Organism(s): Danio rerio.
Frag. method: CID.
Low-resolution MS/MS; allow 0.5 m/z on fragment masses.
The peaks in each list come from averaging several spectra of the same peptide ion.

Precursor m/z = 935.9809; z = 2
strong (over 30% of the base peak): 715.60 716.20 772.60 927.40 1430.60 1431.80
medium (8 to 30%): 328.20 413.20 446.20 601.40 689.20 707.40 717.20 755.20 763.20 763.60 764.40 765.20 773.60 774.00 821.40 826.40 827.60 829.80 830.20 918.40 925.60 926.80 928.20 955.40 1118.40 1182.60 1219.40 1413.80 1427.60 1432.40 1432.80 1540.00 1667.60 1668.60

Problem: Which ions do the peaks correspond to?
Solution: 446.20 y4, 689.20 y7, 826.40 y8, 955.40 y9, 1118.40 y10, 1219.40 y11, 1430.60 y13, 715.60 y13 2+, 772.60 y14 2+, 830.20 y15 2+, 328.20 b3, 1182.60 b10, 1667.60 b15, 601.40 y11-H2O 2+, 413.20 a4, 926.80 precursor-H2O 2+, 827.60 y8 M+1, 1668.60 b15 M+1

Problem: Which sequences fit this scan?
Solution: VIDLPNTYEHGSVIEGK
Confidence: 0.99

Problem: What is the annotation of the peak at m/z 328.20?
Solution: The signal at m/z 328.20 is annotated b3: the first 3 residues (VID), charge 1+.

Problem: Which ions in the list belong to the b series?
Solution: b3, b10 and b15.